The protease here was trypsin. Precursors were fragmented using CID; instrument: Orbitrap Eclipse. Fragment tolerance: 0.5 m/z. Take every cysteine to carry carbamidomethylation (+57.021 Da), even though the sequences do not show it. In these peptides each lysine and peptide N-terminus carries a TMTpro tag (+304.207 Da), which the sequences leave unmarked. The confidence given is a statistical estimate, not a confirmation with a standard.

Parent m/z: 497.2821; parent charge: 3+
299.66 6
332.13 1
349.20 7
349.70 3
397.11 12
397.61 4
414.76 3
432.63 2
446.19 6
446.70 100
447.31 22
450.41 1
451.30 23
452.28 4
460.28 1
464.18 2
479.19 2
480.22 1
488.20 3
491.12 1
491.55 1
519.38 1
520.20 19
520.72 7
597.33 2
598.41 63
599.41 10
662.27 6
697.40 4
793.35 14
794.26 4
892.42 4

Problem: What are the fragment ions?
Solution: 451.30 is y1+, 598.41 is y2+, 299.66 is y2++, 697.40 is y3+, 349.20 is y3++, 414.76 is y4++, 662.27 is b5+, 793.35 is b6+, 397.11 is b6++, 892.42 is b7+, 446.70 is b7++, 520.20 is b8++, 452.28 is y1+ 13C, 599.41 is y2+ 13C, 794.26 is b6+ 13C

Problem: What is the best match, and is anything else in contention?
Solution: GDGGAMVFK
Assignment confidence: 0.99
Alternatives: -

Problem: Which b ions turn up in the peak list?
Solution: b5, b6, b7 and b8.

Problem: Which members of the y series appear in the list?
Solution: y1, y2, y3 and y4.